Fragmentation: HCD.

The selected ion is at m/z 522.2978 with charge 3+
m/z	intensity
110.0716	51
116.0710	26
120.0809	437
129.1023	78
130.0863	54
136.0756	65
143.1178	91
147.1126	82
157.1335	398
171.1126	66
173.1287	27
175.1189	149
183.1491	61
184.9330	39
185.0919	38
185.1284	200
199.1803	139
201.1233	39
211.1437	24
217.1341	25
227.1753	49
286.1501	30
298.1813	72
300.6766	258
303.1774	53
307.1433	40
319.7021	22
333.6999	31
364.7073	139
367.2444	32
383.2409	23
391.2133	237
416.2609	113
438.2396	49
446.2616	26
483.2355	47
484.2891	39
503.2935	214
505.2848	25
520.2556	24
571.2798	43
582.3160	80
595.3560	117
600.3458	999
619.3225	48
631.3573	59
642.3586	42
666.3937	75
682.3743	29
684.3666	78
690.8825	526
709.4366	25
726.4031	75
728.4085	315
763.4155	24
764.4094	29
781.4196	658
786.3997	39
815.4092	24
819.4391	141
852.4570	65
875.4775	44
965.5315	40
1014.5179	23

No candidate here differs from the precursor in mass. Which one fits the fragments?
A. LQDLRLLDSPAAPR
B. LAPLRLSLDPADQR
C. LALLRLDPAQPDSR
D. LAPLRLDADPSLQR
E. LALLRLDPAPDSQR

Which one? D, LAPLRLDADPSLQR.

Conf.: very strong
Peak assignments: 175.1189 -> y1, 303.1774 -> y2, 416.2609 -> y3, 503.2935 -> y4, 600.3458 -> y5, 300.6766 -> y5++, 1014.5179 -> y9, 642.3586 -> y11++, 690.8825 -> y12++, 726.4031 -> y13++, 185.1284 -> b2, 286.1501 -> y2-NH3, 682.3743 -> y12-NH3++, 157.1335 -> a2, 173.1287 -> int SL-CO, 183.1491 -> int PL-CO, 185.0919 -> int PS, 201.1233 -> int SL, 211.1437 -> int PL, 367.2444 -> int PLR, 595.3560 -> int PLRLD, 666.3937 -> int PLRLDA